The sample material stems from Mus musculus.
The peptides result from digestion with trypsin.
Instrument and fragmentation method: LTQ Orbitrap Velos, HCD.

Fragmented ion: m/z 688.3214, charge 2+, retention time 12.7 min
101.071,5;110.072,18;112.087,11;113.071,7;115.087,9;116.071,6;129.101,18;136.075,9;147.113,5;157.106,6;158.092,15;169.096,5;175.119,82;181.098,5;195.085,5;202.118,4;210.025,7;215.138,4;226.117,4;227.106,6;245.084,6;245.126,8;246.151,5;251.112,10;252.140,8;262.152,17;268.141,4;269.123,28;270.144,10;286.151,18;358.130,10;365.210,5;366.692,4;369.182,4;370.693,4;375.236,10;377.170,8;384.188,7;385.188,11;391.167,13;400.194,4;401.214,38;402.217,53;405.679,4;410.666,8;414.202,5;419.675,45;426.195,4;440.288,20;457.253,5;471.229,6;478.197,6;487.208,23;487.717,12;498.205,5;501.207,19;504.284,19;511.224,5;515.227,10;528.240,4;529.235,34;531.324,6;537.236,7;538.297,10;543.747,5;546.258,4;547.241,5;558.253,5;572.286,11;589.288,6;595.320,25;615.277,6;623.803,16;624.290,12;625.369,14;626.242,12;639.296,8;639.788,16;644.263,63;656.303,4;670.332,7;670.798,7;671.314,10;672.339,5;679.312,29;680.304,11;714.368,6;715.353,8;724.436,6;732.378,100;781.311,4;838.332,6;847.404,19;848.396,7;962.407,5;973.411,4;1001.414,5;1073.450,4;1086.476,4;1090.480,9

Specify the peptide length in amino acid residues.
11 amino acid residues.

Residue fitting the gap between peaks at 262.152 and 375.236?
The interval measures 113.084 and matches leucine or isoleucine (L/I), residue mass 113.084.

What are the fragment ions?
y1+ at 175.12 | y2+ at 262.15 | y3+ at 375.24 | y4+ at 538.30 | y5+ at 595.32 | y6+ at 732.38 | y6++ at 366.69 | y7+ at 847.40 | y9+ at 1090.48 | y10++ at 623.80 | b2+ at 286.15 | b3+ at 414.20 | b4+ at 529.24 | b5+ at 644.26 | b6+ at 781.31 | b6++ at 391.17 | b7+ at 838.33 | b7++ at 419.68 | b8+ at 1001.41 | b8++ at 501.21 | y1-H2O+ at 157.11 | y1-NH3+ at 158.09 | y2-NH3+ at 245.13 | y6-H2O+ at 714.37 | y6-NH3+ at 715.35 | y9-NH3+ at 1073.45 | y9-NH3++ at 537.24 | y10-NH3++ at 615.28 | b2-H2O+ at 268.14 | b2-NH3+ at 269.12 | b4-H2O+ at 511.22 | b5-H2O+ at 626.24 | b7-H2O++ at 410.67 | a8+ at 973.41 | precursor-H2O++ at 679.31 | int RQD at 400.19 | imm Q at 101.07 | imm H at 110.07 | imm R-NH3 at 112.09 | imm Y at 136.08

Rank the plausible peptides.
ERQDDHGYISR (confidence 0.99)

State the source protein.
Alpha-crystallin A chain (Cryaa, P24622), residues 125 to 135.

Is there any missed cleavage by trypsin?
The peptide has 1, after R2.

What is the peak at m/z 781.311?
m/z 781.311 is assigned as b6+, that is, the first 6 residues (ERQDDH), charge 1+.